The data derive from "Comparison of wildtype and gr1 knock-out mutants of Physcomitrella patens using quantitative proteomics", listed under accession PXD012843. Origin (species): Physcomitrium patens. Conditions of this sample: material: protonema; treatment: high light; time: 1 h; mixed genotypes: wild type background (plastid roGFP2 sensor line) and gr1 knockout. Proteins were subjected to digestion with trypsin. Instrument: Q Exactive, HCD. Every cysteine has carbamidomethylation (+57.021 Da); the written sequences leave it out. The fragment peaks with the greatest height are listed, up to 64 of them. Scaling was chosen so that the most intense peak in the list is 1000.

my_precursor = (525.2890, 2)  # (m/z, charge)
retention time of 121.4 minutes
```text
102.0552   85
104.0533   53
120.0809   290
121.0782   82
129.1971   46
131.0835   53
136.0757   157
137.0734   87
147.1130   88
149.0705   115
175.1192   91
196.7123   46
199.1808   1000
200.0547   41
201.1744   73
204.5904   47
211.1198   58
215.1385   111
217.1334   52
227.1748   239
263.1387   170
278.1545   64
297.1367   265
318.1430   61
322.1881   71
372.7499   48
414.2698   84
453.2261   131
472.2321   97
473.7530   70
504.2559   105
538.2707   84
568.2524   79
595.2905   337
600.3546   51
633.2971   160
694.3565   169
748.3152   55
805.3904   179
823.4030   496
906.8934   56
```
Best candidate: LIEVGPYMK, high
Modified residues: none
Calculated monoisotopic mass: 1048.5627 Da
Precursor mass error: +0.7 ppm
Intensity explained: 53%
Backbone bonds with an ion: 6 of 8
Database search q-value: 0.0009
Species: Physcomitrium patens
Fragment matches: Imm-E 102.0552, Imm-M 104.0533, Imm-Y 136.0757, y1 147.1130, a2 199.1808, b2 227.1748, y2 278.1545, GPY internal 318.1430, y4 538.2707, y5 595.2905, y6 694.3565, y7-H2O 805.3904, y7 823.4030
Further peaks fit a co-eluting peptide: ARFEELNM(+15.99)DMFR (3+), giving y1 175.1192, y2 322.1881, y3 453.2261, b4 504.2559, y4 568.2524, b5 633.2971